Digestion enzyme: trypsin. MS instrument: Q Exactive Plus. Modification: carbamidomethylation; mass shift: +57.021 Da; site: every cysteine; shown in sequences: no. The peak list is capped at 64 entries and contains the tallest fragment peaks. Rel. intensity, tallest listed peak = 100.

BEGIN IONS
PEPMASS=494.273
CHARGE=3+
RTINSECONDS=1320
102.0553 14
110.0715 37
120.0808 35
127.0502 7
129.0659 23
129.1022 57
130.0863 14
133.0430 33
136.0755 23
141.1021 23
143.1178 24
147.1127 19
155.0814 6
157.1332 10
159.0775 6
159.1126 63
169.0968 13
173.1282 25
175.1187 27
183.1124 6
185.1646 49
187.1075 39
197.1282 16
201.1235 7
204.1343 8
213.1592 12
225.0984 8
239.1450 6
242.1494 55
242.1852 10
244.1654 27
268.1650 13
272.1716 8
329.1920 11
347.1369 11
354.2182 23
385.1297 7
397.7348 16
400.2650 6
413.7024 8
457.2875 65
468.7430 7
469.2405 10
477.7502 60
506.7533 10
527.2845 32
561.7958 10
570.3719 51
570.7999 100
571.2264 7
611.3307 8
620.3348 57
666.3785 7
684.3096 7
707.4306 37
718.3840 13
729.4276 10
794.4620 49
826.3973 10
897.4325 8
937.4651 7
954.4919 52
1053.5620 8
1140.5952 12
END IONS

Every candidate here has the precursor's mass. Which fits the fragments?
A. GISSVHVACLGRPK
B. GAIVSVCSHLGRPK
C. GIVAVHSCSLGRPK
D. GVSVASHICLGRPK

It's B: GAIVSVCSHLGRPK. The matched b and y ions number 5 for A, 18 for B, 7 for C and 5 for D.

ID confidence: high, 99%
Assigned peaks:
ion	m/z
y1	147.11
y2	244.17
y3	400.27
y4	457.29
y5	570.37
y6	707.43
y6++	354.22
y7	794.46
y7++	397.73
y8	954.49
y8++	477.75
y9	1053.56
y9++	527.28
y10	1140.60
y10++	570.80
y11++	620.33
b2	129.07
b3	242.15
y1-H2O	129.10
y1-NH3	130.09
y8-NH3	937.47
y8-H2O++	468.74
y8-NH3++	469.24
y10-H2O++	561.80
y11-H2O++	611.33
VS-CO internal	159.11
VS-H2O internal	169.10
IV-CO internal	185.16
VS internal	187.11
IV internal	213.16
SH internal	225.10
SVC internal	347.14
CSH internal	385.13
imm. H	110.07
imm. C(cam)	133.04